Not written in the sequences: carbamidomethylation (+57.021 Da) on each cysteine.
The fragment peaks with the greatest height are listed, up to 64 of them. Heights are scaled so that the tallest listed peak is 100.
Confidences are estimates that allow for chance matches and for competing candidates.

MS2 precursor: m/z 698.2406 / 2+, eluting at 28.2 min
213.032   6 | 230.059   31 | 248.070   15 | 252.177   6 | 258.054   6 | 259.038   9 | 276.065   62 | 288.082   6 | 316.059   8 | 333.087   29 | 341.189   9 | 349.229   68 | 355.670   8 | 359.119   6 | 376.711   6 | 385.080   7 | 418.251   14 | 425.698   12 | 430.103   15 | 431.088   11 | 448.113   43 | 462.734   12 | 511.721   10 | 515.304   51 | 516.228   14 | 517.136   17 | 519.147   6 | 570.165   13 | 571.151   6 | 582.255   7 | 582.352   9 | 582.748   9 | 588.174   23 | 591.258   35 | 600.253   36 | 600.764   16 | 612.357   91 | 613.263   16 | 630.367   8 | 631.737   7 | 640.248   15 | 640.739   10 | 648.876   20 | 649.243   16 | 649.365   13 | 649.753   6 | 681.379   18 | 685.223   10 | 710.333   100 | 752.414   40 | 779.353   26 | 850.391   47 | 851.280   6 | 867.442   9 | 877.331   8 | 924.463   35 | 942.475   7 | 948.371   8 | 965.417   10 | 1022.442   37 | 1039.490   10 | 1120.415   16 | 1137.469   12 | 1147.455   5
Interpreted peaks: 252.18 = y2 +AR[Label:13C(6)], 349.23 = y3 +P, 516.23 = y4 +S[Phospho], 710.33 = y6 +PP, 355.67 = y6++, 877.33 = y7 +S[Phospho], 948.37 = y8 +A, 1120.42 = y10 +GD, 276.07 = b2 +CD, 333.09 = b3 +G, 448.11 = b4 +D, 519.15 = b5 +A, 418.25 = y4-H3PO4, 515.30 = y5-H3PO4, 612.36 = y6-H3PO4, 779.35 = y7-H3PO4, 850.39 = y8-H3PO4, 425.70 = y8-H3PO4++, 965.42 = y9-H3PO4, 1022.44 = y10-H3PO4, 511.72 = y10-H3PO4++, 1137.47 = y11-H3PO4, 258.05 = b2-H2O, 430.10 = b4-H2O, 588.17 = b6-H3PO4, 685.22 = b7-H3PO4, 248.07 = a2, 288.08 = int(DGD), 359.12 = int(DGDA)
First choice: CDGDAS[Phospho]PPS[Phospho]PAR[Label:13C(6)] (high, 99%)
Modified residues: phosphorylation on S6, phosphorylation on S9 and a heavy SILAC label on R12; Elemental formula: C42[13C]6H78N16O26P2S; Calculated monoisotopic mass: 1394.4670 Da; Error: -0.3 ppm; Explained intensity: 61%; Backbone bonds with an ion: 8 of 11; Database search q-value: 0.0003; Measured neutral mass: 1394.467 Da; Order not fixed by the main ion series: C1-D2, A11-R12

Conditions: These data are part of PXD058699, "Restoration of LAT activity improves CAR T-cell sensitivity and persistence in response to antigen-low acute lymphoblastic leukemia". This one is from Homo sapiens. Sample details: strain: Jurkat (CD22BBz CAR clone) co-incubated with NALM6; material: cells; time: 15 min co-incubation; extract: phosphopeptides (TiO2 and Fe-NTA enrichment); fraction: high pH fraction 5. For digestion, trypsin was used. Fragmentation: HCD; instrument: Q Exactive HF-X.